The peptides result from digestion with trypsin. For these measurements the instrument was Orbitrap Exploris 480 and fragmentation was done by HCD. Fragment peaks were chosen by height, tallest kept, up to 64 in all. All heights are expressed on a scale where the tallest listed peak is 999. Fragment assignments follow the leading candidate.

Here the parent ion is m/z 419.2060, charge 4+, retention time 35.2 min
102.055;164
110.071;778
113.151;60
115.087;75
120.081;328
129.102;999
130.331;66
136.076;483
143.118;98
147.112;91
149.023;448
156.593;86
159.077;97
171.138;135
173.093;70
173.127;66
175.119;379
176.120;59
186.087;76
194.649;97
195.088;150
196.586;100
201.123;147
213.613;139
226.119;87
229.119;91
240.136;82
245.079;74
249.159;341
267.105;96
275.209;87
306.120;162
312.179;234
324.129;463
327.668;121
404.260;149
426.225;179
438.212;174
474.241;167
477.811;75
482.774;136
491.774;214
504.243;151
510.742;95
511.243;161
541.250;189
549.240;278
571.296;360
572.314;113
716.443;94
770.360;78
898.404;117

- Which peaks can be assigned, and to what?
  175.119 -> y1, 312.179 -> y2, 156.593 -> y2++, 426.225 -> y3, 213.613 -> y3++, 541.250 -> y4, 327.668 -> y5++, 898.404 -> y7, 195.088 -> b2, 324.129 -> b3, 549.240 -> b5, 510.742 -> b9++, 306.120 -> b3-H2O, 102.055 -> imm(E), 110.071 -> imm(H), 176.120 -> y1 M+1

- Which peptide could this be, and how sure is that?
  1. HGEPQKVEDLDNHR, 99%

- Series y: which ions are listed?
  y1, y2, y3, y4, y5 and y7.